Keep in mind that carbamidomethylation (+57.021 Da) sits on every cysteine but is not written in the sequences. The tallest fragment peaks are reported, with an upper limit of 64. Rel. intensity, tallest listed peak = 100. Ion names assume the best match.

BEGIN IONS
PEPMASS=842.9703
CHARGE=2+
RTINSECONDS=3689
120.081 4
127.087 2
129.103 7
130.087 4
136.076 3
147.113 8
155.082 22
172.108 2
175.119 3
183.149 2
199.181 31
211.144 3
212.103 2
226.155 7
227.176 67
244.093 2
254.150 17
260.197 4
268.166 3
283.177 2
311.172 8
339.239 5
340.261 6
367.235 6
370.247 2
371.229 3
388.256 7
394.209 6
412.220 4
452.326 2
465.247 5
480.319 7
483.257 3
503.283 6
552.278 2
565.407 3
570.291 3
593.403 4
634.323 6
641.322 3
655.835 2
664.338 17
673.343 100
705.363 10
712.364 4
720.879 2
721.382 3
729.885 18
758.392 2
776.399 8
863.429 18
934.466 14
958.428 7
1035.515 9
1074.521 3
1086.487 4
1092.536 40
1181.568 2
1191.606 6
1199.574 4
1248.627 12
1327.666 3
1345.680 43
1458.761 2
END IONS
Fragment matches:
127.087 int PG-CO
129.103 y1-H2O
130.087 y1-NH3
147.113 y1
155.082 int PG
183.149 int LP-CO
199.181 a2
211.144 int LP
227.176 b2
244.093 int DQ
254.150 int PGV
260.197 y2
268.166 int LPG
311.172 int PGVG
340.261 b3
367.235 int LPGV
370.247 y3-H2O
371.229 y3-NH3
388.256 y3
412.220 int PGVGT
483.257 int PGVGTA
503.283 y4
565.407 a6
593.403 b6
634.323 y5
664.338 y14-H2O 2+
673.343 y14 2+
705.363 y6
720.879 y15-H2O 2+
721.382 y15-H2O 2+ isotope
729.885 y15 2+
758.392 y7-H2O
776.399 y7
863.429 y8
934.466 y9
1035.515 y10
1074.521 y11-H2O
1092.536 y11
1191.606 y12
1248.627 y13
1327.666 y14-H2O
1345.680 y14
1458.761 y15
Suggested sequence: LLLPGVGTASAAMDQLK
Certainty: very strong, 99%
Modified residues: none
Formula: C74H129N19O23S
Calculated monoisotopic mass: 1683.9229 Da
Precursor error: +1.8 ppm
Explained intensity: 88%
Bonds covered: 15 of 16
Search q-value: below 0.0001
Source protein: Imidazole glycerol phosphate synthase subunit HisH (hisH, Q7N6I3)
Residues whose order the peaks leave open: none

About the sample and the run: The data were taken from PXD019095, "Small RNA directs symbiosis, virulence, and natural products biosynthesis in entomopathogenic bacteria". Derived from Photorhabdus laumondii. The proteins were cleaved with trypsin. Data acquired on Q Exactive.